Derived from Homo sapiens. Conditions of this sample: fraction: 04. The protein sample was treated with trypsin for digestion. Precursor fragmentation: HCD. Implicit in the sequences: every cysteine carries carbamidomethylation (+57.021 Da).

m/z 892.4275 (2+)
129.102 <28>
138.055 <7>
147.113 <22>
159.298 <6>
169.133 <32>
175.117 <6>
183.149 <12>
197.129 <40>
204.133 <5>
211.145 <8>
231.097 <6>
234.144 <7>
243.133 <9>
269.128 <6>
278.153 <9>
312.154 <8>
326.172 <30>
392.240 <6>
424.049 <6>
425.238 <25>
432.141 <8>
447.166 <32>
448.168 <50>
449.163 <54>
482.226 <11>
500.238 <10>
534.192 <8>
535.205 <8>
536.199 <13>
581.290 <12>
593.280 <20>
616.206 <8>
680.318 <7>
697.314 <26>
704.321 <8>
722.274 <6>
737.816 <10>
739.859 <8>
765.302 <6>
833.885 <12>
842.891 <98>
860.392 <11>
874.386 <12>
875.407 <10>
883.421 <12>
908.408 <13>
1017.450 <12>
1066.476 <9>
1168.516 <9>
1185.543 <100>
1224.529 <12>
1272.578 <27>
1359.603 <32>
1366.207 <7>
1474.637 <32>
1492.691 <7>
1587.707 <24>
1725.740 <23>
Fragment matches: {"y1 +K": 147.113, "y2 +M": 278.153, "y8": 1017.450, "y10 +PA": 1185.543, "y10^2": 593.280, "y11 +S": 1272.578, "y12 +S": 1359.603, "y12^2": 680.318, "y13 +D": 1474.637, "y13^2": 737.816, "y14 +L": 1587.707, "y15^2 +P": 842.891, "b2 +VP": 197.129, "b4 +LD": 425.238, "b13^2": 697.314, "y1-H2O": 129.102, "y8-H2O^2": 500.238, "y10-NH3": 1168.516, "y15-H2O^2": 833.885, "b6-H2O": 581.290, "a2": 169.133, "parent-H2O^2": 883.421, "internal PL-CO": 183.149, "internal PL": 211.145, "internal PLD": 326.172}
Hits: {"VPLDSSPATCHNNIMK": "99%"}
Modifications: only the fixed ones; Precursor mass error: +0.6 ppm; Intensity explained: 62%; Species: Homo sapiens; Measured neutral mass: 1782.840 Da; Residues whose order the peaks leave open: P7-A8, T9-N13